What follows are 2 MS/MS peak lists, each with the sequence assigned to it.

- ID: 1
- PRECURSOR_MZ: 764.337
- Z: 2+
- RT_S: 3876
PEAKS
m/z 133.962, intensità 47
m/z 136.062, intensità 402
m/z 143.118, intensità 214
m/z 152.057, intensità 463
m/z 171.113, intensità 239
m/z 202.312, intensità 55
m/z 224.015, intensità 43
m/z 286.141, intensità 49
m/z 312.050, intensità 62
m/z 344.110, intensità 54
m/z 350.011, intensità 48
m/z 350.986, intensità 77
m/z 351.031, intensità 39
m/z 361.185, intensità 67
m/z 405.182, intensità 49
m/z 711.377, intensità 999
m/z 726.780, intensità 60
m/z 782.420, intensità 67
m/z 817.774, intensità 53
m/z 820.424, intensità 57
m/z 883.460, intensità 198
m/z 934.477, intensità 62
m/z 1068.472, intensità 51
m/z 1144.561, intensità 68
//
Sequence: GLDSSSTAPS[Phospho]ALGER
Reliability: very strong
Theoretical neutral mass: 1526.6614 Da
Explained intensity: 57%
Precursor neutral mass: 1526.659 Da
Explained peaks:
mz,ion
143.118,a2
171.113,b2
286.141,b3
361.185,y3
405.182,y7++
711.377,y7-H3PO4
782.420,y8-H3PO4
883.460,y9-H3PO4
1068.472,y10
1144.561,y12-H3PO4

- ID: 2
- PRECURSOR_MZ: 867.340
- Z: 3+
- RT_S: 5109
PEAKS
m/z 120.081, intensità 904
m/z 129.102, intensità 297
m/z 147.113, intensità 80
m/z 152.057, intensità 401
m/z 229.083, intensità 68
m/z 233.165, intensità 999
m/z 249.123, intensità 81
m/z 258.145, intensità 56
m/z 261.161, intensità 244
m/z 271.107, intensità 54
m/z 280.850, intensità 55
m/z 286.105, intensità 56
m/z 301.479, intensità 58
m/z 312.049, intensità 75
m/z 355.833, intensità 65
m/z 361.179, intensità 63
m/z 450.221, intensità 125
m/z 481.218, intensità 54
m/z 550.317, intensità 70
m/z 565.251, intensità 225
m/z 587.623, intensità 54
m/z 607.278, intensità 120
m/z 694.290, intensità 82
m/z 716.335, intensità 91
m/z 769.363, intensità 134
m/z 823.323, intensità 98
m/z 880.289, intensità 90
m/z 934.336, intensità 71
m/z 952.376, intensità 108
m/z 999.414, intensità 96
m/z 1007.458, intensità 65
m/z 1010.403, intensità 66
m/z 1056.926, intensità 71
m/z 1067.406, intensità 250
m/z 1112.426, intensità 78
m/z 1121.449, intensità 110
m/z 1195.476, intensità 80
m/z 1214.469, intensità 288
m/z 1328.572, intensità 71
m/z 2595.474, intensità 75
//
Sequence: LFEDDDS[Phospho]NEKLFDEEEDSSEK
Reliability: very strong
Theoretical neutral mass: 2599.0011 Da
Explained intensity: 64%
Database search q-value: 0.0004
Precursor neutral mass: 2598.998 Da
Explained peaks:
mz,ion
120.081,F immonium
129.102,y1-H2O
147.113,y1
233.165,a2
258.145,y2-H2O
261.161,b2
450.221,y4
565.251,y5
694.290,y6
952.376,y8
999.414,y17-H3PO4++
1056.926,y18-H3PO4++
1067.406,y9
1121.449,y19-H3PO4++
1214.469,y10

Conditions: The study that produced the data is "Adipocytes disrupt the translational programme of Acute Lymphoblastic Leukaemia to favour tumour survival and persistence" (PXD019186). The sample comes from Homo sapiens. The study asks how bone marrow adipocytes change the signalling of acute lymphoblastic leukaemia cells. Nalm-6 cells were co-cultured with 3T3-L1 adipocytes or pre-adipocytes for 24 or 72 h, then profiled by label-free phosphoproteomics. There were two biological replicates per condition, each injected twice. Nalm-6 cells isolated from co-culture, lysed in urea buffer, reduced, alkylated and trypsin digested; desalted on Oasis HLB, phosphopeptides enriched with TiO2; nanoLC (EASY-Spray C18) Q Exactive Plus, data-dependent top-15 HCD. The proteins underwent trypsin digestion. Fragmentation type: HCD.